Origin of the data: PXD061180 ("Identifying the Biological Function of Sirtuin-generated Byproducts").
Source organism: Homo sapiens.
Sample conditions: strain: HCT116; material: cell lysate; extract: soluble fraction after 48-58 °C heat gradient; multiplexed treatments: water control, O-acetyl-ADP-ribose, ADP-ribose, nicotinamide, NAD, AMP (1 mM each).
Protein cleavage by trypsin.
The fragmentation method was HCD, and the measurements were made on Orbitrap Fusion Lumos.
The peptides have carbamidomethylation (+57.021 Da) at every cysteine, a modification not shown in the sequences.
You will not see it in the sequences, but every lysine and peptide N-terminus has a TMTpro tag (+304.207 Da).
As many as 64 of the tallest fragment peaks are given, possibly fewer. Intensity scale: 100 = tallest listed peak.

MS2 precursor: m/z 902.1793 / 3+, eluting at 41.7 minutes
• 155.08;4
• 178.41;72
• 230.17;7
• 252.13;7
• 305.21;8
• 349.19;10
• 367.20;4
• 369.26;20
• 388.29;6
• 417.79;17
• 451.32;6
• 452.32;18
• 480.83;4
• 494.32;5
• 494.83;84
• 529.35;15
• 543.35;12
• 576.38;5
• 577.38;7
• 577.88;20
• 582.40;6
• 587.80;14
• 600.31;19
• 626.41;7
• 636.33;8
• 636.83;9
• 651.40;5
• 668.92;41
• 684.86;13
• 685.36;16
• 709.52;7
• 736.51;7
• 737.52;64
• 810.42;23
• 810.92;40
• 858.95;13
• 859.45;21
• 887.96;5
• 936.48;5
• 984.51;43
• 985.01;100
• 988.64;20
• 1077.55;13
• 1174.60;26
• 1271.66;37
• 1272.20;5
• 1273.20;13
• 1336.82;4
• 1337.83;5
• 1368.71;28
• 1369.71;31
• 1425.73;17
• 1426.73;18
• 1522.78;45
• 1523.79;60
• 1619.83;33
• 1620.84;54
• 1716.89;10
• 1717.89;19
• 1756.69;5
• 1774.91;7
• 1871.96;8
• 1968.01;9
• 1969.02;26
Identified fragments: 1077.55 y9; 1174.60 y10; 587.80 y10 2+; 1271.66 y11; 636.33 y11 2+; 1368.71 y12; 684.86 y12 2+; 1425.73 y13; 1522.78 y14; 1619.83 y15; 810.42 y15 2+; 1716.89 y16; 858.95 y16 2+; 1968.01 y19; 984.51 y19 2+; 737.52 b1; 369.26 b1 2+; 417.79 b2 2+; 988.64 b4; 494.83 b4 2+; 543.35 b5 2+; 1336.82 b8; 668.92 b8 2+; 709.52 a1; 155.08 int. PG; 252.13 int. PPG; 349.19 int. PPGP; 305.21 whole tag; 636.83 y11 2+ isotope; 685.36 y12 2+ isotope; 810.92 y15 2+ isotope; 859.45 y16 2+ isotope; 985.01 y19 2+ isotope; 1337.83 b8 isotope; 1369.71 y12 isotope; 1426.73 y13 isotope; 1523.79 y14 isotope; 1620.84 y15 isotope; 1717.89 y16 isotope
Assignment: KPPGPPPGPPPPQVVQMYGR (0.99)
Mods: only the fixed ones | Calculated mass: 2703.5180 Da | Precursor mass error: -0.7 ppm | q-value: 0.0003 | From protein: WW domain-binding protein 11 (WBP11, Q9Y2W2) | Location: 198-217 | Species: Homo sapiens